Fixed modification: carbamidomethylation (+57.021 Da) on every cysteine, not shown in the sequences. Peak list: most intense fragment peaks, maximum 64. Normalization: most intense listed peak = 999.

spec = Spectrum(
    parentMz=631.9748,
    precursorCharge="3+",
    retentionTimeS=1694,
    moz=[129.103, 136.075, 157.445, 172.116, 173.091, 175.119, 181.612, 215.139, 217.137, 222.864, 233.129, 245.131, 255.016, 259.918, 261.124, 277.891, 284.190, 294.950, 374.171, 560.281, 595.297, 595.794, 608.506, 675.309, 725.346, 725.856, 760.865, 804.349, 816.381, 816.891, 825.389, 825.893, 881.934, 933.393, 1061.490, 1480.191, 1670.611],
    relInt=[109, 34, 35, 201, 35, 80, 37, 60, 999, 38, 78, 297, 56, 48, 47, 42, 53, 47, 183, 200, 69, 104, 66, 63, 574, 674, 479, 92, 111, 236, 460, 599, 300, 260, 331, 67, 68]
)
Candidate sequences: {"MLEAPYKKEEDEQQR": "near certain"}
Chemical formula: C80H128N22O29S
Share of listed intensity explained: 76%
Cleavages seen: 11 of 14
Protein: Probable RNA-binding protein 23 (RBM23, Q86U06)
Precursor neutral mass: 1892.903 Da
Order taken from the database: P5-Y6, E12-Q14
Ion assignments:
y1	175.119
y4	560.281
y5	675.309
y6	804.349
y7	933.393
y8	1061.490
y9++	595.297
y11++	725.346
y12++	760.865
y13++	825.389
y14++	881.934
b2	245.131
b3	374.171
y13-NH3++	816.891
b7-NH3	816.381
a2	217.137
internal PY-CO	233.129
internal PY	261.124
immonium Y	136.075
y13++ isotope	825.893

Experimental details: Species of origin: Homo sapiens. The method of fragmentation was HCD.